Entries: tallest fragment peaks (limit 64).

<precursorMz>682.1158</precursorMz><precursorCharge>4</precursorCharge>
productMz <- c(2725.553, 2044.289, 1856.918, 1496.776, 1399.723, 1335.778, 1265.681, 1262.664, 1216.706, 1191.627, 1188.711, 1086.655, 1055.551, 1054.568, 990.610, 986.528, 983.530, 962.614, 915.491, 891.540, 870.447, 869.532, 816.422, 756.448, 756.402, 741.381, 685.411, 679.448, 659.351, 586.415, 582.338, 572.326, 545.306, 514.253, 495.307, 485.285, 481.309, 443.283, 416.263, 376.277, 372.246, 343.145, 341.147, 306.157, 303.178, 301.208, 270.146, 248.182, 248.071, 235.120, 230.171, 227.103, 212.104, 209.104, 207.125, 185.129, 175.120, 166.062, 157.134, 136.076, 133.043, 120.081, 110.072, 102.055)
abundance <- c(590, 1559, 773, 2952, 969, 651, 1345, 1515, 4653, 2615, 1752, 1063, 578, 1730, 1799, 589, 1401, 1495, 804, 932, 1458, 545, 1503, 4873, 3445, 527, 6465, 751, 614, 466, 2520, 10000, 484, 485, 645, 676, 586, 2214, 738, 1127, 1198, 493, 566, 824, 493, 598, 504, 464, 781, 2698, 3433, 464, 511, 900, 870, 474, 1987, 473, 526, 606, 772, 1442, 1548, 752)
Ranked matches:
1. (tmt)-AAAELALSC(cam)LPHAHALNPNEIQR (prob. 0.99)
PTMs: a TMT 6/10/11-plex tag on the N-terminus and carbamidomethylation on C9; Calculated mass: 2724.4333 Da; Error: +0.3 ppm; Backbone bonds with an ion: 20 of 22; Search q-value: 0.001; Neutral mass: 2724.434 Da
Peaks accounted for: 102.055 (imm. E) | 110.072 (imm. H) | 133.043 (imm. C(cam)) | 157.134 (LA-28 internal) | 175.120 (y1) | 185.129 (LA internal) | 207.125 (PH-28 internal) | 209.104 (HA internal) | 212.104 (NP internal) | 230.171 (tag ion) | 235.120 (PH internal) | 248.071 (SC(cam) internal) | 301.208 (b1) | 303.178 (y2) | 306.157 (PHA internal) | 341.147 (PNE internal) | 372.246 (b2) | 416.263 (y3) | 443.283 (b3) | 514.253 (PHAHA internal) | 545.306 (y4) | 572.326 (b4) | 659.351 (y5) | 685.411 (b5) | 756.402 (y6) | 756.448 (b6) | 869.532 (b7) | 870.447 (y7) | 983.530 (y8) | 1054.568 (y9) | 1191.627 (y10) | 1262.664 (y11) | 1399.723 (y12) | 1496.776 (y13) | 1856.918 (y16)

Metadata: Derived from Homo sapiens. Experimental condition: strain: iPSC line with NKX2-1 GFP and SFTPC tdTomato reporters; material: iPSC-derived alveolar epithelial type 2 cells; genotype: doxycycline-inducible KRAS G12D in AAVS1; extract: whole proteome; tmt mix: doxycycline vs vehicle. Proteolysis was carried out with trypsin. The spectra were recorded on Q Exactive HF-X. Fragment m/z values are singly charged equivalents where a charge could be assigned, and as recorded otherwise.